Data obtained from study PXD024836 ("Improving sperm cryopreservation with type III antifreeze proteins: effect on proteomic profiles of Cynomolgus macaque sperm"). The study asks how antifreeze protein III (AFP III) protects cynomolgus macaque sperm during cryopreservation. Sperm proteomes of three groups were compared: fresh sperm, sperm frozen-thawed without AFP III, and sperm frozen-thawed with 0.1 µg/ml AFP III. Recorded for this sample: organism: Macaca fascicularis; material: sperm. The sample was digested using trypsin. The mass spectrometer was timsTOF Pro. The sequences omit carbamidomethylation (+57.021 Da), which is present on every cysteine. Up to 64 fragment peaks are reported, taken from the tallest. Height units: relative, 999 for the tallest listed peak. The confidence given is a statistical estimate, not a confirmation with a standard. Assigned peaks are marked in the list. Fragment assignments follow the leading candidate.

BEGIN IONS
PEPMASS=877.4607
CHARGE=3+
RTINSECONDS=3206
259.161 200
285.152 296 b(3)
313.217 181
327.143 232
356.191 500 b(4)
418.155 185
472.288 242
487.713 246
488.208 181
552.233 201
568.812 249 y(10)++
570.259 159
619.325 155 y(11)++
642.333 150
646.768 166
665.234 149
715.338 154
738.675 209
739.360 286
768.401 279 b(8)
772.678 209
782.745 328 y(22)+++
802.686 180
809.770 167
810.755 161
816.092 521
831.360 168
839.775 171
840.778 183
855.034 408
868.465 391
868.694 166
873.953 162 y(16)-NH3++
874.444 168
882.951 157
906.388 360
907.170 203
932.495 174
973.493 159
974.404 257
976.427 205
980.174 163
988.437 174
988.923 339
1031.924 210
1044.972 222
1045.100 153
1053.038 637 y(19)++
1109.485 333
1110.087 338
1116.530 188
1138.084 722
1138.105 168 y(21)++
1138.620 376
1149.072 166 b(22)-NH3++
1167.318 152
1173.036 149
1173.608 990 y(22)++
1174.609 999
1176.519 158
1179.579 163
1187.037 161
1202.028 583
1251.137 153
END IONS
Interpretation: NAVAGLNQVNNQGLTPLHLACQLGK - 60%